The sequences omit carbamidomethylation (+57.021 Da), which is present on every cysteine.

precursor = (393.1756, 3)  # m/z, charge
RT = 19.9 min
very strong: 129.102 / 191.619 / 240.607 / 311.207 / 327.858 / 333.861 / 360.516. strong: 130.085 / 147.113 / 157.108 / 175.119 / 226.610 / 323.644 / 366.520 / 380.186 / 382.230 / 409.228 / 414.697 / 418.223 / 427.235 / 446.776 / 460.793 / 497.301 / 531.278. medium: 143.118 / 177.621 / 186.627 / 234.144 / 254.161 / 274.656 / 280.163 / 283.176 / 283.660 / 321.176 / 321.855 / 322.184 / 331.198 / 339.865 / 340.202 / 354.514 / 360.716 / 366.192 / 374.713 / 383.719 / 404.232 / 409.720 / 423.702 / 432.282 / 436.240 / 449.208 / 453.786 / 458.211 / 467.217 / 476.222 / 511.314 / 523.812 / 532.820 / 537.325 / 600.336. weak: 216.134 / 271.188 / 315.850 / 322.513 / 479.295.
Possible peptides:
1. RRS[Phospho]PS[Phospho]LSSK, highly likely
Formula: C41H78N16O20P2 | Error: -0.3 ppm | Explained intensity: 36% | Backbone bonds with an ion: 5 of 8 | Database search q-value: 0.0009 | Species: Homo sapiens
Annotation:
y1-H2O	129.102
y1-NH3	130.085
y1	147.113
b2++	157.108
b3-H3PO4++	191.619
y2-H2O	216.134
y2	234.144
b3++	240.607
y3	321.176
b5-H3PO4++	323.644
precursor-H3PO4+++	360.516
b6-H3PO4++	380.186
b3-H3PO4	382.230
b7-H3PO4++	423.702
b8-H3PO4++	467.217
y6-H3PO4	600.336

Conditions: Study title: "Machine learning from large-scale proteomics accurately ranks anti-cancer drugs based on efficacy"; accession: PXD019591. The analysed material came from Homo sapiens. The sample: material: cancer cell line. The peptides come from proteins digested with trypsin. Instrument used: Q Exactive Plus.